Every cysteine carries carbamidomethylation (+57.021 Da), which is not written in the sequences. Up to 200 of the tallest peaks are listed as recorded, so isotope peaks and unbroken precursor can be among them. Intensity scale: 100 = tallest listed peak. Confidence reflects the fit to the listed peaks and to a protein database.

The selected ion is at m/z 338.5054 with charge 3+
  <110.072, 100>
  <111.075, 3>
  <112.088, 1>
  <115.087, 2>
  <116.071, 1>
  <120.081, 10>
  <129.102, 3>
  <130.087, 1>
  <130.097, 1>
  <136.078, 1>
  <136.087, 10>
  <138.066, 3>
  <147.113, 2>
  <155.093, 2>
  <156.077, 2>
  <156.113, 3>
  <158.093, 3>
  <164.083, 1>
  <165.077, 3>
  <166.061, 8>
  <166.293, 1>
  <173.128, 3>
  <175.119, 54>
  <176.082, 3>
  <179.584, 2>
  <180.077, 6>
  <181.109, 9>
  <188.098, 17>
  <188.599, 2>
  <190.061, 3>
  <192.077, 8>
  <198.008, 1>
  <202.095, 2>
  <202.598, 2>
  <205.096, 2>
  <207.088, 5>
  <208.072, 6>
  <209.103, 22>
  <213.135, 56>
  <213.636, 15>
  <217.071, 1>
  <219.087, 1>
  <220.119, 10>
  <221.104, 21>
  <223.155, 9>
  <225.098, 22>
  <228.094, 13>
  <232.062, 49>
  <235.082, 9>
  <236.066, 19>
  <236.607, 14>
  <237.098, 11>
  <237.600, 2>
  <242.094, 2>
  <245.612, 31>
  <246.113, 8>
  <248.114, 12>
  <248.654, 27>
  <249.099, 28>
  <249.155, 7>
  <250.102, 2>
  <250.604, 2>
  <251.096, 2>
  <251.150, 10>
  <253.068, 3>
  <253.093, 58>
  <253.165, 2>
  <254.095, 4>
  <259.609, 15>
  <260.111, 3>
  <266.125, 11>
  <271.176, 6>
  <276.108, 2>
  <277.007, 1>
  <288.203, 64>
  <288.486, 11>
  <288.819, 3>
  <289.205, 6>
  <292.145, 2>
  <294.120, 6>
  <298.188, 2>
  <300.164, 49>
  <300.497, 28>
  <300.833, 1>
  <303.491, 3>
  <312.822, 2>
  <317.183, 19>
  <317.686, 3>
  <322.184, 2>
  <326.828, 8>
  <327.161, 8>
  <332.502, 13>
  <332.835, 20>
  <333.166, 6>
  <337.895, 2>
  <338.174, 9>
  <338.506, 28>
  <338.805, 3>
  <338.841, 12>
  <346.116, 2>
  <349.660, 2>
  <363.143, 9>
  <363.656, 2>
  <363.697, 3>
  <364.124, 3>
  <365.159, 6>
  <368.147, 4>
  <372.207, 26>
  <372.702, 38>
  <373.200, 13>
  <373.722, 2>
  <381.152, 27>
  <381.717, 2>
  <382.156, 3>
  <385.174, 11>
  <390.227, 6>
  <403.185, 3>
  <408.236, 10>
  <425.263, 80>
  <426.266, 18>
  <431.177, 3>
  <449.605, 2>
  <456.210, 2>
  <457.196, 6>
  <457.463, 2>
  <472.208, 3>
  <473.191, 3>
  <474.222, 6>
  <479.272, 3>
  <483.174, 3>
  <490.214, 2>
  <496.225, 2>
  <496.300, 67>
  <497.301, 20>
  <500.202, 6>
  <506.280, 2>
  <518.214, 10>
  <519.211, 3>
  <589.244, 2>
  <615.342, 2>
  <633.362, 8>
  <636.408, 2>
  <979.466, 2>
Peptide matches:
#1 DHQHAHIR (99%)
Molecular formula: C42H64N18O12
Error: -0.7 ppm
Cleavages seen: 7 of 7
Taxon: Homo sapiens
Matched peaks: 175.119 = y1, 288.203 = y2, 425.263 = y3, 213.135 = y3++, 496.300 = y4, 248.654 = y4++, 633.362 = y5, 317.183 = y5++, 300.164 = y7+++, 253.093 = b2, 381.152 = b3, 518.214 = b4, 259.609 = b4++, 589.244 = b5, 363.656 = b6++, 158.093 = y1-NH3, 271.176 = y2-NH3, 408.236 = y3-NH3, 479.272 = y4-NH3, 372.702 = y6-NH3++, 235.082 = b2-H2O, 363.143 = b3-H2O, 364.124 = b3-NH3, 500.202 = b4-H2O, 250.604 = b4-H2O++, 251.096 = b4-NH3++, 225.098 = a2, 490.214 = a4, 332.502 = precursor-H2O+++, 338.506 = precursor+++, 181.109 = int(HA-CO), 209.103 = int(HA), 223.155 = int(HI-CO), 251.150 = int(HI), 266.125 = int(HQ), 403.185 = int(HQH), 474.222 = int(HQHA), 110.072 = imm H, 112.088 = imm R-NH3, 111.075 = imm H M+1, 213.636 = y3++ M+1, 249.155 = y4++ M+1, 254.095 = b2 M+1, 260.111 = b4++ M+1, 289.205 = y2 M+1, 300.497 = y7+++ M+1, 300.833 = y7+++ M+2, 317.686 = y5++ M+1, 338.841 = precursor+++ M+1, 382.156 = b3 M+1, 426.266 = y3 M+1, 497.301 = y4 M+1

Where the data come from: Sample from Homo sapiens. Fragmentation | HCD.